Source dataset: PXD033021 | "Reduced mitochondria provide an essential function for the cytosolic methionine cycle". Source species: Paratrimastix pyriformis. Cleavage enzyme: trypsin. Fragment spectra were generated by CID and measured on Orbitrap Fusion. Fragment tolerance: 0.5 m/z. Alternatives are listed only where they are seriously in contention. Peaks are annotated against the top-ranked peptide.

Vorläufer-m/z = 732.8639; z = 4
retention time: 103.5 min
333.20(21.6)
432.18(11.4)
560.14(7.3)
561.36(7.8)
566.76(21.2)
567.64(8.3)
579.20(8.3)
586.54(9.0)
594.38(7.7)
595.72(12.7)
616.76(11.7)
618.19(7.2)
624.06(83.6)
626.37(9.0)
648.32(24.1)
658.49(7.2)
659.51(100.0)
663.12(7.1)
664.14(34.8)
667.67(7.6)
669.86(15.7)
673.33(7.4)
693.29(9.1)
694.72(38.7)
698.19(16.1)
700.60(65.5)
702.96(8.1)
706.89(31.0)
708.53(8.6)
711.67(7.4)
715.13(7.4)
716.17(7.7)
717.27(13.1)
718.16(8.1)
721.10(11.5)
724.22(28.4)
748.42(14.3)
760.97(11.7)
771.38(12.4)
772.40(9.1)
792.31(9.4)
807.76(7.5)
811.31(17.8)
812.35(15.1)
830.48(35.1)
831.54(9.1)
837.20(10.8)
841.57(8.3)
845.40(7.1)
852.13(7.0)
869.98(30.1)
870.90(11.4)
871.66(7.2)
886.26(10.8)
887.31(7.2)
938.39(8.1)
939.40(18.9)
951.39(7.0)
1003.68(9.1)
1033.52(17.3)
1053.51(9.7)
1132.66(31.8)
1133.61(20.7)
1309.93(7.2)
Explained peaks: y6 648.32, y7 +Y 811.31, y8 +Q 939.40, y9 +N 1053.51, y10++ +H 595.72, y12++ +WG 717.27, y18+++ 700.60, y20+++ +PN[+0.9840] 771.38, b3 +[+229.1629]-LAF 561.36, b4 +G 618.19, b12++ 748.42, b13++ +W 841.57, b14++ +G 869.98, b15++ +H 938.39, b16+++ +N 664.14, b17+++ +Q 706.89, y12-H2O++ 708.53, y15+++ or b9++ 586.54, b6 or y14++ 830.48
Candidates:
1. [+229.1629]-LAFGPN[+0.9840]GERPPEWGHNQYGTLMAR, probability 0.95
Intensity explained: 35%; Bond coverage: 10 of 23; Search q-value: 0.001; From protein: Alpha-glucosidase 2 (PAPYR_2703, A0ABQ8UNW1); Residues: 464-487; Protein's organism: Paratrimastix pyriformis; Observed mass: 2927.426 Da